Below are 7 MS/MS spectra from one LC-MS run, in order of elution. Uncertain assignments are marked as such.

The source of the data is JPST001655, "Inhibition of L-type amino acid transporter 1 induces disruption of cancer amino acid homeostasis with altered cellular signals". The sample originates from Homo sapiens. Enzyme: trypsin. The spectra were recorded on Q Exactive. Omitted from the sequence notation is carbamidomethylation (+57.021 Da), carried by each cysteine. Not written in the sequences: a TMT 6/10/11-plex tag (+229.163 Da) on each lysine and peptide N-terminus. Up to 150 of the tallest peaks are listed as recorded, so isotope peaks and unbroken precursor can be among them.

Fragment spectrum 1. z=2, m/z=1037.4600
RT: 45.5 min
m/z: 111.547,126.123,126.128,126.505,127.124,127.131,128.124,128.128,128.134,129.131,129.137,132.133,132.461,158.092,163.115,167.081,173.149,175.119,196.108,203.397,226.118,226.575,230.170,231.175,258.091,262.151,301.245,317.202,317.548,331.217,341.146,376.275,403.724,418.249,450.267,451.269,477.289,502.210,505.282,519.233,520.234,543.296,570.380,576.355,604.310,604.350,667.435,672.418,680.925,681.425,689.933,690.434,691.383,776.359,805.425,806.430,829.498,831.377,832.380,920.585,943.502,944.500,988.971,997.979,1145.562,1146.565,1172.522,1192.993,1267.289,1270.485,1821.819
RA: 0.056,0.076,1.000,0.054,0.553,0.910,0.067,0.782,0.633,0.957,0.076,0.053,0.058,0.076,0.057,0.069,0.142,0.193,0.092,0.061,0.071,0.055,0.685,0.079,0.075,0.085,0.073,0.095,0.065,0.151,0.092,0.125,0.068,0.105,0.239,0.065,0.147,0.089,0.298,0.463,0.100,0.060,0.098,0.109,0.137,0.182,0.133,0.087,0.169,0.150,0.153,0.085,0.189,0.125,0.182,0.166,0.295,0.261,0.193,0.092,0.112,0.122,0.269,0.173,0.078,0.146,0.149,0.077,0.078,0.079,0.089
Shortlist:
1. TSSVSNPQDSVGS[+79.9663]PCSR - medium, 80%
2. TSSVSNPQDS[+79.9663]VGSPCSR - very low, 15%
Measured neutral mass: 2072.905 Da
Peaks accounted for (top candidate): 126.123 (reporter), 126.128 (reporter), 127.124 (reporter), 127.131 (reporter), 128.124 (reporter), 128.128 (reporter), 128.134 (reporter), 129.131 (reporter), 129.137 (reporter), 158.092 (y1-NH3), 175.119 (y1), 230.170 (tag ion), 231.175 (tag ion 13C), 262.151 (y2), 331.217 (b1), 341.146 (int(PQD)), 418.249 (b2), 477.289 (a3), 502.210 (y4-NH3), 505.282 (b3), 519.233 (y4), 520.234 (y4 13C), 576.355 (a4), 604.350 (b4), 691.383 (b5), 805.425 (b6), 806.430 (b6 13C), 831.377 (y8-H3PO4), 832.380 (y8-H3PO4 13C), 1145.562 (b9)

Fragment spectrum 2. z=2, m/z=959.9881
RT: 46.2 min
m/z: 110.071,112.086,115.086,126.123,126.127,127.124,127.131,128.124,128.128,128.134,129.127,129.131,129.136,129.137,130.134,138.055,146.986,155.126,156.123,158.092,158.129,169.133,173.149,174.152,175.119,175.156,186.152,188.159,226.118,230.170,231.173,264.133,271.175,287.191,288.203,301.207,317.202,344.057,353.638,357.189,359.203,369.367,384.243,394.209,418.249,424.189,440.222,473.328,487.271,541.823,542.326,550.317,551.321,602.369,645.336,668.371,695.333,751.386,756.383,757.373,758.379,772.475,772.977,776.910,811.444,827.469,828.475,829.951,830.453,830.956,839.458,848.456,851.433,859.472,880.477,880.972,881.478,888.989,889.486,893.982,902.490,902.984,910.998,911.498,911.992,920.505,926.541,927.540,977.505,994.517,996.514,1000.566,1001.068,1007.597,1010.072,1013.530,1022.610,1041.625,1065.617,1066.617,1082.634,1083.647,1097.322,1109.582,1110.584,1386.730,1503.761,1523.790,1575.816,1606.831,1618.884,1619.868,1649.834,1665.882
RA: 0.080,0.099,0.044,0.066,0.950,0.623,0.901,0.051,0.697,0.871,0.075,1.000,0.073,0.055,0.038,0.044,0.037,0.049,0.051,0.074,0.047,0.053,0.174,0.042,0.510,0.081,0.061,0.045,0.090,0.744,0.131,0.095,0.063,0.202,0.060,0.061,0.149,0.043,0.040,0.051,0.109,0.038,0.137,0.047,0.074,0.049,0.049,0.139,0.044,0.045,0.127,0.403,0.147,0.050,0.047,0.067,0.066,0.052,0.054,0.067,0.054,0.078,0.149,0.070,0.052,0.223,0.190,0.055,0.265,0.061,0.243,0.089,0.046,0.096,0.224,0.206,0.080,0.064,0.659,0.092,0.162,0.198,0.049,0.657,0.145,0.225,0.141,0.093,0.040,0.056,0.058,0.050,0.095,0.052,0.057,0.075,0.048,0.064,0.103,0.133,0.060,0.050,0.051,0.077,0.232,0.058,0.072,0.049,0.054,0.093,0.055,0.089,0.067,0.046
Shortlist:
1. STS[+79.9663]HDRVPQSVQIR - fairly high, 95%
Modifications: phosphorylation on S3
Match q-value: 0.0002
Measured neutral mass: 1917.962 Da
Peaks accounted for: 110.071 (immonium H), 112.086 (immonium R-NH3), 126.123 (reporter), 126.127 (reporter), 127.124 (reporter), 127.131 (reporter), 128.124 (reporter), 128.128 (reporter), 128.134 (reporter), 129.127 (reporter), 129.131 (reporter), 129.136 (reporter), 129.137 (reporter), 130.134 (reporter), 158.092 (y1-NH3), 175.119 (y1), 230.170 (tag ion), 231.173 (tag ion 13C), 271.175 (y2-NH3), 288.203 (y2), 317.202 (b1), 418.249 (b2), 487.271 (b3-H3PO4), 541.823 (y9++), 827.469 (y7), 828.475 (y7 13C), 910.998 (precursor-H3PO4++), 926.541 (y8), 927.540 (y8 13C), 994.517 (b7-H3PO4), 1065.617 (y9-NH3), 1066.617 (y9-NH3 13C), 1082.634 (y9)

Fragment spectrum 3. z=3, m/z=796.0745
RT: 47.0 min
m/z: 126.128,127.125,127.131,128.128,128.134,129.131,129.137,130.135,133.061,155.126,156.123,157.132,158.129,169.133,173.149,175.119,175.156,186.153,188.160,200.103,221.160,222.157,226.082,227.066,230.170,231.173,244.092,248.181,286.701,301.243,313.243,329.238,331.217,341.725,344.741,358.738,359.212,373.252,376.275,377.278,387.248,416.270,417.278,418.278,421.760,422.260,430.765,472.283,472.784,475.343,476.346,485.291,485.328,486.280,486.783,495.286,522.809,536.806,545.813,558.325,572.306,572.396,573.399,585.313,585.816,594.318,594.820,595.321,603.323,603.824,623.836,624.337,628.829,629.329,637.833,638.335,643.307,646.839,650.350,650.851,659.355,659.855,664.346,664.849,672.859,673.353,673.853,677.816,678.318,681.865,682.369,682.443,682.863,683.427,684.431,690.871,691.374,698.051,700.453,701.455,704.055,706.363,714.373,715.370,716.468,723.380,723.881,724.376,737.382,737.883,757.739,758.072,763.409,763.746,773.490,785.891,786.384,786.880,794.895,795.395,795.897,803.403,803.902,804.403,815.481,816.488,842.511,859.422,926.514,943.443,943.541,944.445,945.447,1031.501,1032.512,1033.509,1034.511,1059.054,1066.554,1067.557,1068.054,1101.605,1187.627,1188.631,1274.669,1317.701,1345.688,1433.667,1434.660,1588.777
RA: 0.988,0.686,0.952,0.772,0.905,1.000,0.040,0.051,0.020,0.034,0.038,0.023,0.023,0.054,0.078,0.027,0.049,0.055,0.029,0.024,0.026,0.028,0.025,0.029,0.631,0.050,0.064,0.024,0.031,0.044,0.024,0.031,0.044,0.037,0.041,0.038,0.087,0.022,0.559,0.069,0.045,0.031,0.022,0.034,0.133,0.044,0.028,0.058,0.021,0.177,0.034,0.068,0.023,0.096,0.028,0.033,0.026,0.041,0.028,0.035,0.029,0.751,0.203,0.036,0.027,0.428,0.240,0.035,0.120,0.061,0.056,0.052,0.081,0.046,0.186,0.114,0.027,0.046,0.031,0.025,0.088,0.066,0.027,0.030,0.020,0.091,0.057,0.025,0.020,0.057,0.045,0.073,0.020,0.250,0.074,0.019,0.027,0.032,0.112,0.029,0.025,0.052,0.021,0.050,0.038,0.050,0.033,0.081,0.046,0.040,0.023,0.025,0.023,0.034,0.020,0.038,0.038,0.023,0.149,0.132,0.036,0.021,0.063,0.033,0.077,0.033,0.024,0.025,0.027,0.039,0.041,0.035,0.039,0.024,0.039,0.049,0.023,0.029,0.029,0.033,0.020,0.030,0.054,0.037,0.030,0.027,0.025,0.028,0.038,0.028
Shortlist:
1. EKGS[+79.9663]ETDSAQDQPVK - fairly high, 90%
2. EKGSET[+79.9663]DSAQDQPVK - very low, 5%
Modifications: phosphorylation on S4
Measured neutral mass: 2385.202 Da
Peaks accounted for (top candidate): 126.128 (reporter), 127.125 (reporter), 127.131 (reporter), 128.128 (reporter), 128.134 (reporter), 129.131 (reporter), 129.137 (reporter), 130.135 (reporter), 200.103 (int(AQ)), 230.170 (tag ion), 231.173 (tag ion 13C), 244.092 (int(QD)), 286.701 (y3++), 331.217 (a1), 358.738 (b2++), 359.212 (b1), 376.275 (y1), 377.278 (y1 13C), 387.248 (b3++), 421.760 (b4-H3PO4++), 422.260 (b4-H3PO4++ 13C), 475.343 (y2), 476.346 (y2 13C), 486.280 (b5-H3PO4++), 486.783 (b5-H3PO4++ 13C), 536.806 (b6-H3PO4++), 572.396 (y3), 573.399 (y3 13C), 594.318 (b7-H3PO4++), 594.820 (b7-H3PO4++ 13C), 595.321 (b7-H3PO4++ 13C2), 637.833 (b8-H3PO4++), 638.335 (b8-H3PO4++ 13C), 643.307 (b7++), 673.353 (b9-H3PO4++), 673.853 (b9-H3PO4++ 13C), 677.816 (b8-H2O++), 678.318 (b8-H2O++ 13C), 682.443 (y4-H2O), 683.427 (y4-NH3), 684.431 (y4-NH3 13C), 700.453 (y4), 701.455 (y4 13C), 716.468 (b2), 737.382 (b10-H3PO4++), 737.883 (b10-H3PO4++ 13C), 763.409 (precursor-H3PO4+++), 763.746 (precursor-H3PO4+++ 13C), 773.490 (b3), 815.481 (y5), 816.488 (y5 13C), 842.511 (b4-H3PO4), 926.514 (y6-NH3), 943.541 (y6), 1101.605 (y8), 1187.627 (b7-H3PO4), 1188.631 (b7-H3PO4 13C), 1274.669 (b8-H3PO4), 1345.688 (b9-H3PO4), 1588.777 (b11-H3PO4)

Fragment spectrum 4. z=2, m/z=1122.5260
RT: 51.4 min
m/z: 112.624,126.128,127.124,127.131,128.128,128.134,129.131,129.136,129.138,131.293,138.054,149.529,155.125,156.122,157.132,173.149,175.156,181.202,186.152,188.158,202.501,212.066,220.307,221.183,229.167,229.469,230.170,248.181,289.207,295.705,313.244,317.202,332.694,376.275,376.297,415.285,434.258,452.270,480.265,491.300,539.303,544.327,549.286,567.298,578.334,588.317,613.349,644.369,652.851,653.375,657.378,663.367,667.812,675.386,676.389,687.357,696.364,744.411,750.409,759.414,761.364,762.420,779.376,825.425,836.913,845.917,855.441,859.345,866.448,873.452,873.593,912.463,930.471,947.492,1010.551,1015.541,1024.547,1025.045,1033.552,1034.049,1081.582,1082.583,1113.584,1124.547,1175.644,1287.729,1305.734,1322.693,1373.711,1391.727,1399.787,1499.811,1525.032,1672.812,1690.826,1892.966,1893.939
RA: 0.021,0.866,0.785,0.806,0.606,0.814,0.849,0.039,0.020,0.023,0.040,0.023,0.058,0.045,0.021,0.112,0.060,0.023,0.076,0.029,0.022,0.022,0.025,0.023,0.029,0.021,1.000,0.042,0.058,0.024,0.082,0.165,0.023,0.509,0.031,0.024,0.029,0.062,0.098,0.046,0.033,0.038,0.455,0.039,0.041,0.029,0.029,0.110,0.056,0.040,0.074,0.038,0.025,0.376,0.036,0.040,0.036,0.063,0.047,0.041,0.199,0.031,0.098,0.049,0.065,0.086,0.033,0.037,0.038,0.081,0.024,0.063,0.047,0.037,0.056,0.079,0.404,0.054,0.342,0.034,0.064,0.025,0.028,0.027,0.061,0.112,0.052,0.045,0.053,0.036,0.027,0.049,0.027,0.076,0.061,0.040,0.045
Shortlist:
1. SYS[+79.9663]PDGKES[+79.9663]PSDK - high, 99%
Modifications: phosphorylation on S3 and phosphorylation on S9
Measured neutral mass: 2243.037 Da
Peaks accounted for: 126.128 (reporter), 127.124 (reporter), 127.131 (reporter), 128.128 (reporter), 128.134 (reporter), 129.131 (reporter), 129.136 (reporter), 129.138 (reporter), 230.170 (tag ion), 289.207 (a1), 317.202 (b1), 376.275 (y1), 452.270 (a2), 480.265 (b2), 491.300 (y2), 544.327 (int(GKE)), 549.286 (b3-H3PO4), 578.334 (y3), 644.369 (y8-H3PO4++), 652.851 (b8-H3PO4++), 657.378 (y4-H2O), 675.386 (y4), 676.389 (y4 13C), 744.411 (y5-H3PO4), 750.409 (y10-H3PO4++), 761.364 (b5-H3PO4), 859.345 (b5), 873.452 (y6-H3PO4), 1175.644 (b7-H3PO4), 1287.729 (y8-H3PO4), 1499.811 (y10-H3PO4)

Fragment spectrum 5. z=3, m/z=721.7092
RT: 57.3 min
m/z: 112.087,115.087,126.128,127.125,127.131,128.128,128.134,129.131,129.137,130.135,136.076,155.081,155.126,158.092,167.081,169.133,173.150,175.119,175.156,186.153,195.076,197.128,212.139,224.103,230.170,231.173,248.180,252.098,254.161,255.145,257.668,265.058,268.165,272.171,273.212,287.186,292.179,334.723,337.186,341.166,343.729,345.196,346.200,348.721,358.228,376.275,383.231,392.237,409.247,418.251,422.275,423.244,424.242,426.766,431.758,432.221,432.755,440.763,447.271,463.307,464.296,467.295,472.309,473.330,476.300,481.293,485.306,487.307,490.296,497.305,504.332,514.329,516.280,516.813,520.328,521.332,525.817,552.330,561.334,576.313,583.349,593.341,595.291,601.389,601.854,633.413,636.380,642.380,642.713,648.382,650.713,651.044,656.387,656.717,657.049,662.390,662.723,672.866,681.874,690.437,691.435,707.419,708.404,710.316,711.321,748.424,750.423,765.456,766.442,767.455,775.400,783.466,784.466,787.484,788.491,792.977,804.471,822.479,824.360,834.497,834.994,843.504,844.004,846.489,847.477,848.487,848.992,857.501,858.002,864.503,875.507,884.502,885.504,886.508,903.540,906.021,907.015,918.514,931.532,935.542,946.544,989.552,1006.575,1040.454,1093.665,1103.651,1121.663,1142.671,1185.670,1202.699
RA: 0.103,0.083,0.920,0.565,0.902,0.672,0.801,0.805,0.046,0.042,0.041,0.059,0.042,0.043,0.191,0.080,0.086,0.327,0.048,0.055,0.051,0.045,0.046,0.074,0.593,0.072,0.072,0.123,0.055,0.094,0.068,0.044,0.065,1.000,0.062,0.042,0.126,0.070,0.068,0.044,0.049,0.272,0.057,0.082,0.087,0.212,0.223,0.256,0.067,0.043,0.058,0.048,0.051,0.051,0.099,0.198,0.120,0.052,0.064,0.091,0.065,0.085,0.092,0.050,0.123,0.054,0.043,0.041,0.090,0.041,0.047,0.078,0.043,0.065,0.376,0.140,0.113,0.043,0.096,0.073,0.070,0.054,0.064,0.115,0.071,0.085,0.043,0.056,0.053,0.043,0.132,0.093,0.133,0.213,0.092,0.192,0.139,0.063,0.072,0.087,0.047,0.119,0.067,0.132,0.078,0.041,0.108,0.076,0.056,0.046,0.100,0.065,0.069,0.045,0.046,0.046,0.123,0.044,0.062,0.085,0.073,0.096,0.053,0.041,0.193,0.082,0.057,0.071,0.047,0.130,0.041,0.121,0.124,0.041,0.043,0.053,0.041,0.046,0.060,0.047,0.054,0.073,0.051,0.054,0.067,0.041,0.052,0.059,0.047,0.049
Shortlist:
1. QRS[+79.9663]LS[+79.9663]PVAAPPLREPR - high, 99%
Modifications: phosphorylation on S3 and phosphorylation on S5
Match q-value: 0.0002
Measured neutral mass: 2162.106 Da
Peaks accounted for: 112.087 (immonium R-NH3), 126.128 (reporter), 127.125 (reporter), 127.131 (reporter), 128.128 (reporter), 128.134 (reporter), 129.131 (reporter), 129.137 (reporter), 130.135 (reporter), 158.092 (y1-NH3), 175.119 (y1), 230.170 (tag ion), 231.173 (tag ion 13C), 254.161 (y2-H2O), 255.145 (y2-NH3), 257.668 (b2++), 268.165 (int(PVA)), 272.171 (y2), 292.179 (b3-H3PO4++), 337.186 (int(AAPP)), 341.166 (b3++), 348.721 (b4-H3PO4++), 358.228 (b1), 424.242 (y7-NH3++), 432.221 (b5-H3PO4++), 432.755 (y7++), 464.296 (int(PPLR)), 497.305 (b2-NH3), 514.329 (b2), 583.349 (b3-H3PO4), 593.341 (y11-NH3++), 601.854 (y11++), 750.423 (y6-NH3), 767.455 (y6), 846.489 (y7-H2O), 847.477 (y7-NH3), 848.487 (y7-NH3 13C), 864.503 (y7), 918.514 (y8-NH3), 935.542 (y8), 989.552 (y9-NH3), 1006.575 (y9), 1040.454 (b6-H2O), 1185.670 (y11-NH3), 1202.699 (y11)

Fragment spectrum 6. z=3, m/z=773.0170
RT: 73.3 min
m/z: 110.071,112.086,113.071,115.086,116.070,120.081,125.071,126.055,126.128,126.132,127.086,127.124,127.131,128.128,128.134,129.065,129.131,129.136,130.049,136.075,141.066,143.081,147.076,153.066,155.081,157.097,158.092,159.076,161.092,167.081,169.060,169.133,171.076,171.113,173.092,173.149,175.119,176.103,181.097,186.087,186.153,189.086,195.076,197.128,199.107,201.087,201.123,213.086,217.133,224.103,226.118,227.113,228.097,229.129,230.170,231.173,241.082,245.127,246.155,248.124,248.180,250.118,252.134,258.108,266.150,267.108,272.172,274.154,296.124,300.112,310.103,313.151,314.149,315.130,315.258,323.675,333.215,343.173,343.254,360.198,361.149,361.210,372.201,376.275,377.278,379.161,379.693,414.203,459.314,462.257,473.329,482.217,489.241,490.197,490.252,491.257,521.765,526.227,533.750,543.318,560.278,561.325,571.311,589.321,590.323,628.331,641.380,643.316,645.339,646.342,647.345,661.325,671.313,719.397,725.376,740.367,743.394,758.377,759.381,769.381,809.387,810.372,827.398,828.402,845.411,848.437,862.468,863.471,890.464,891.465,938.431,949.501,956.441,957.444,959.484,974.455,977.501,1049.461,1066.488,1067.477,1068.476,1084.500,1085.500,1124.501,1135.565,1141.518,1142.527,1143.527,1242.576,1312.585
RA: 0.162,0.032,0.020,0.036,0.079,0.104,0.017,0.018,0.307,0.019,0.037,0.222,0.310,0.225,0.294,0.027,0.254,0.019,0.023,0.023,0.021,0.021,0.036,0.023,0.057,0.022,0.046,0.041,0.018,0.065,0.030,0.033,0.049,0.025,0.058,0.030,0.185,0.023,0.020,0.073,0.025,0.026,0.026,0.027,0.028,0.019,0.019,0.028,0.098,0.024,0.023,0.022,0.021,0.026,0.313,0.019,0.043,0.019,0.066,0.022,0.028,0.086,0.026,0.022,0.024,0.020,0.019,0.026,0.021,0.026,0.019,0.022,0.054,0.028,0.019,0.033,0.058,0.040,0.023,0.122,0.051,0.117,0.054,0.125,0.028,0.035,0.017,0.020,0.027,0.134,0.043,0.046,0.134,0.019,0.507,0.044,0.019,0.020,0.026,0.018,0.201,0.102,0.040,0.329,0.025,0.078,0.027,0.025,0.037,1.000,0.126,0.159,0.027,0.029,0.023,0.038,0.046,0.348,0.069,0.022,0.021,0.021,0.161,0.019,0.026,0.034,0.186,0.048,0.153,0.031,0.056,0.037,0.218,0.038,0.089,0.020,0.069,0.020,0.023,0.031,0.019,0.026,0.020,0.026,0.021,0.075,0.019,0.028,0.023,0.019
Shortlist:
1. MEVGPFSTGQES[+79.9663]PTAENAR - high, 99%
Modifications: phosphorylation on S12
Measured neutral mass: 2316.029 Da
Peaks accounted for: 112.086 (immonium R-NH3), 120.081 (immonium F), 126.128 (reporter), 126.132 (reporter), 127.086 (int(GP-CO)), 127.124 (reporter), 127.131 (reporter), 128.128 (reporter), 128.134 (reporter), 129.131 (reporter), 129.136 (reporter), 141.066 (int(TG-H2O)), 155.081 (int(GP)), 157.097 (int(VG)), 158.092 (y1-NH3), 159.076 (int(TG)), 161.092 (int(ST-CO)), 171.076 (int(ST-H2O)), 171.113 (int(PT-CO)), 173.092 (int(TA)), 175.119 (y1), 181.097 (int(PT-H2O)), 186.087 (int(GQ)), 189.086 (int(ST)), 199.107 (int(PT)), 201.087 (int(AE)), 217.133 (int(PF-CO)), 229.129 (y2-NH3), 230.170 (tag ion), 231.173 (tag ion 13C), 245.127 (int(PF)), 246.155 (y2), 258.108 (int(QE)), 315.130 (int(GQE)), 333.215 (a1), 343.173 (y3-NH3), 360.198 (y3), 361.210 (b1), 379.693 (y7++), 414.203 (y8-H3PO4++), 462.257 (a2), 489.241 (y4), 490.252 (b2), 491.257 (b2 13C), 560.278 (y5), 561.325 (a3), 571.311 (b3-H2O), 589.321 (b3), 590.323 (b3 13C), 628.331 (b4-H2O), 643.316 (y6-H2O), 646.342 (b4), 647.345 (b4 13C), 661.325 (y6), 743.394 (b5), 758.377 (y7), 759.381 (y7 13C), 827.398 (y8-H3PO4), 828.402 (y8-H3PO4 13C), 862.468 (a6), 863.471 (a6 13C), 890.464 (b6), 891.465 (b6 13C), 949.501 (a7), 956.441 (y9-H3PO4), 957.444 (y9-H3PO4 13C), 959.484 (b7-H2O), 977.501 (b7), 1084.500 (y10-H3PO4), 1085.500 (y10-H3PO4 13C), 1135.565 (b9), 1141.518 (y11-H3PO4), 1142.527 (y11-H3PO4 13C), 1242.576 (y12-H3PO4)

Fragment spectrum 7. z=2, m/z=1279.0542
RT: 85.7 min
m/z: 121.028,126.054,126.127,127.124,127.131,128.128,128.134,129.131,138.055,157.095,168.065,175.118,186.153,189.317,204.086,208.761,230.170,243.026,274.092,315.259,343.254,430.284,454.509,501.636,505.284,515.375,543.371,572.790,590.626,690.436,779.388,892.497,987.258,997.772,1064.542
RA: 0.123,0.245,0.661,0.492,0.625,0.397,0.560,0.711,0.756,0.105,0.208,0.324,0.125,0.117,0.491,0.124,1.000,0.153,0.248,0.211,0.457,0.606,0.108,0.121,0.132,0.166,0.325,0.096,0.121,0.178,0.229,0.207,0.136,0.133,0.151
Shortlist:
1. LSLFSDGDS[+79.9663]SESEDTLSSSER - very low, 30%
2. LSLFSDGDSSES[+79.9663]EDTLSSSER - very low, 30%
3. LSLFSDGDSS[+79.9663]ESEDTLSSSER - very low, 30%
Measured neutral mass: 2556.094 Da
Peaks accounted for (top candidate): 126.127 (reporter), 127.124 (reporter), 127.131 (reporter), 128.128 (reporter), 128.134 (reporter), 129.131 (reporter), 175.118 (y1), 230.170 (tag ion), 315.259 (a1), 343.254 (b1), 430.284 (b2), 515.375 (a3), 543.371 (b3), 690.436 (b4), 779.388 (y7), 892.497 (b6), 1064.542 (b8)